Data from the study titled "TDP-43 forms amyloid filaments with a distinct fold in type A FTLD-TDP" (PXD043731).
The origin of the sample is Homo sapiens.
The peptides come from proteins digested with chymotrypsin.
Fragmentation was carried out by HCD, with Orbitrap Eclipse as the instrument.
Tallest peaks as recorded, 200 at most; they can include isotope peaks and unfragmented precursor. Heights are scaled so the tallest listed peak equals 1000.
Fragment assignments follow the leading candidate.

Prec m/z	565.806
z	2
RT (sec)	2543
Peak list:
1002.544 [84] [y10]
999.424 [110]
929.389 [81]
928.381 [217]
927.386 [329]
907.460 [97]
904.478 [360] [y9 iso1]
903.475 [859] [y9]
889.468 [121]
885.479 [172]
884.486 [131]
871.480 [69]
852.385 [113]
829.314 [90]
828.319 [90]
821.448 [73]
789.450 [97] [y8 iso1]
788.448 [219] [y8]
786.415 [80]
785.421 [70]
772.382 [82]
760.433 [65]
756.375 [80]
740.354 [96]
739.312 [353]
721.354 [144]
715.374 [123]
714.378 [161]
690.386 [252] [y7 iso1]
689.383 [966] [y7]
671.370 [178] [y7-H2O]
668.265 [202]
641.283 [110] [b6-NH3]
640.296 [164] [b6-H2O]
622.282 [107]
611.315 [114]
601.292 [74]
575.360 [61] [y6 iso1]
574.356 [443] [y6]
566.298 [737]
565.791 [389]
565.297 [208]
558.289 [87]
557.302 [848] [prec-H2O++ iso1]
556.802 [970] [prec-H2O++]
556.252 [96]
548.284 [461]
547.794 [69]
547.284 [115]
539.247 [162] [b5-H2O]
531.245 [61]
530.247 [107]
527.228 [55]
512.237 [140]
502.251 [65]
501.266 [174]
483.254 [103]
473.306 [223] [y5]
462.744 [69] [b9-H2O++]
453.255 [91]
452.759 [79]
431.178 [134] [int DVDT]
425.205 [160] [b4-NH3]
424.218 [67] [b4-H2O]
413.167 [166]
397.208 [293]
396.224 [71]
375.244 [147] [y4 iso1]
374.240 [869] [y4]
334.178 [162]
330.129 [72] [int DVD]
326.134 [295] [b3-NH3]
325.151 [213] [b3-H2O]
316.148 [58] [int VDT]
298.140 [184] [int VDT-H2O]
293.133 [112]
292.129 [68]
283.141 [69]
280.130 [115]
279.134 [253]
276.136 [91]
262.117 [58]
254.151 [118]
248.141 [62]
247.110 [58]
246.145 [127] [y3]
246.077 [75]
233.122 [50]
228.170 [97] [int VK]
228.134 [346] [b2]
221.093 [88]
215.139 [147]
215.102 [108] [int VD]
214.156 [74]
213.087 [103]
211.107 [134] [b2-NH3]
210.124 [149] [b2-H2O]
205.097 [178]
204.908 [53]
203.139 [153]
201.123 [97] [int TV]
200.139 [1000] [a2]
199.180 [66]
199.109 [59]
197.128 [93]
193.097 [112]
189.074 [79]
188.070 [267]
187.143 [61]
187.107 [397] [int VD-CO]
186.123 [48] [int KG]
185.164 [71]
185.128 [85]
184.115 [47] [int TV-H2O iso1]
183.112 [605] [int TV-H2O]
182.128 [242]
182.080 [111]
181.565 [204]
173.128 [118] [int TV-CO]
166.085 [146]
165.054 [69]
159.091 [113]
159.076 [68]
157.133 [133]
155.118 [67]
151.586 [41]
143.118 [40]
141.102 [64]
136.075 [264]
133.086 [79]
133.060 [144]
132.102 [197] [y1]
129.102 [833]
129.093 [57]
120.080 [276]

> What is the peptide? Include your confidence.
QVDVDTVKGGL, 0.99

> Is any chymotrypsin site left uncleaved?
Missed cleavages: none.

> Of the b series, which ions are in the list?
b2.

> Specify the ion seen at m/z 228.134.
Ion: b2. m/z: 228.134. Corresponds to the first 2 residues (QV), charge 1+.

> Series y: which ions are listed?
y1, y3, y4, y5, y6, y7, y8, y9 and y10.